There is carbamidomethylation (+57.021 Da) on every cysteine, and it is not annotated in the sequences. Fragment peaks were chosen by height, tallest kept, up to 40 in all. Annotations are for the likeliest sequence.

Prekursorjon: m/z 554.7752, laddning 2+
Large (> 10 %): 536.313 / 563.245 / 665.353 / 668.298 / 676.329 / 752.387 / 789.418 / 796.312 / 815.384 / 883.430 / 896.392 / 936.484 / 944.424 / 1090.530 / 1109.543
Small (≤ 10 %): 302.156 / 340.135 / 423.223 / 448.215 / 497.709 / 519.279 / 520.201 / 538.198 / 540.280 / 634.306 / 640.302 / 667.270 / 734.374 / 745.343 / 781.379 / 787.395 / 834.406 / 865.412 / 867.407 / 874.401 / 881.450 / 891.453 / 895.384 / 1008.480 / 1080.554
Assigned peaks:
752.387	y6
883.430	y7
536.313	y4
665.353	y5
815.384	b7-H2O
944.424	b8-H2O
865.412	y7-H2O
340.135	b3-NH3
423.223	y3
734.374	y6-H2O
519.279	y4-NH3
Leading candidate: QPMSELFEK - 99%
Formula: C49H77N11O16S
Theoretical neutral mass: 1107.5270 Da
Mass error: +7.9 ppm
Matched intensity: 30%
Bond coverage: 5 of 8
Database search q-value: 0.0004
Protein: Rab GDP dissociation inhibitor (AM587_10009401, W2G5Z9)
Location: 184-192
Measured neutral mass: 1107.536 Da

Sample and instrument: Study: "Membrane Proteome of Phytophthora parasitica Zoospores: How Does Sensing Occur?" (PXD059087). Sampled organism(s): Phytophthora nicotianae. Conditions of this sample: material: zoospore flagella membrane fraction; time: zoospore stage; medium: V8 liquid medium, then 2% water agar for 7 days, zoospores released in water; extract: membrane-enriched (Mem-PER), SDS-PAGE gel band in-gel tryptic digest. The digesting enzyme was trypsin. Spectra were acquired on timsTOF Pro.